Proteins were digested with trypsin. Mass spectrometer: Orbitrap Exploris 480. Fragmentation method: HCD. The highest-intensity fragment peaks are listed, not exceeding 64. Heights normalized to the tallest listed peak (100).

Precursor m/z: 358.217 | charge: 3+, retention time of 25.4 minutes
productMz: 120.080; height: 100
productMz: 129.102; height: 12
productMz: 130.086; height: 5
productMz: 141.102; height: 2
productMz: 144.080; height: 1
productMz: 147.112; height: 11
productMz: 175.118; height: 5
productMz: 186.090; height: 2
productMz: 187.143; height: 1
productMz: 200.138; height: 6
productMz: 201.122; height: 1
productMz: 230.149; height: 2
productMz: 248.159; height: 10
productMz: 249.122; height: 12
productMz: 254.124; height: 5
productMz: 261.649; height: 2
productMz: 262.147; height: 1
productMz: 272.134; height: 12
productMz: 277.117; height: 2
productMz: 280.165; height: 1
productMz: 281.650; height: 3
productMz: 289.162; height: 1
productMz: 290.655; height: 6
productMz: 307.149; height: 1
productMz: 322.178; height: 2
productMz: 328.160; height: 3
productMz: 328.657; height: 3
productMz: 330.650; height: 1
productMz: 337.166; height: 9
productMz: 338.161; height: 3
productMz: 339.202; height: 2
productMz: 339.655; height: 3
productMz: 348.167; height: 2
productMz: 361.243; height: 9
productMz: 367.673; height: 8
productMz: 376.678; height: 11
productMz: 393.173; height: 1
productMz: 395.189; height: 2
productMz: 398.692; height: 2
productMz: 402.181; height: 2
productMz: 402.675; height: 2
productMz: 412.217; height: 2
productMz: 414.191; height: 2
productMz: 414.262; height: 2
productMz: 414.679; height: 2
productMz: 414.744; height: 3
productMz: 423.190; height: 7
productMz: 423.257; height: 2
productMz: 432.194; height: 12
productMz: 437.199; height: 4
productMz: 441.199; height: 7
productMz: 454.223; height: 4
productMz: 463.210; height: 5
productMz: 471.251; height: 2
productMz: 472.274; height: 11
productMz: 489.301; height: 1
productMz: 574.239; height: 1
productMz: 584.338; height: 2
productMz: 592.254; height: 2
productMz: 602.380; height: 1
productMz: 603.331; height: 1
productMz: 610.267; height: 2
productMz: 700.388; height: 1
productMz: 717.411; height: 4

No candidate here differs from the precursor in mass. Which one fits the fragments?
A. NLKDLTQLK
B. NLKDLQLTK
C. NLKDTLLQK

Answer: B
Matched b and y ions stand at 7 for A, 9 for B and 5 for C.

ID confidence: very strong
Fragment matches: y1 at 147.11, y2 at 248.16, y3 at 361.24, y4 at 489.30, y5 at 602.38, y6 at 717.41, y7 2+ at 423.26, b4 at 471.25, b5 at 584.34, y1-H2O at 129.10, y1-NH3 at 130.09, y2-H2O at 230.15, y4-NH3 at 472.27, y6-NH3 at 700.39, y7-NH3 2+ at 414.74, b3-NH3 at 339.20, b4-NH3 at 454.22, a2 at 200.14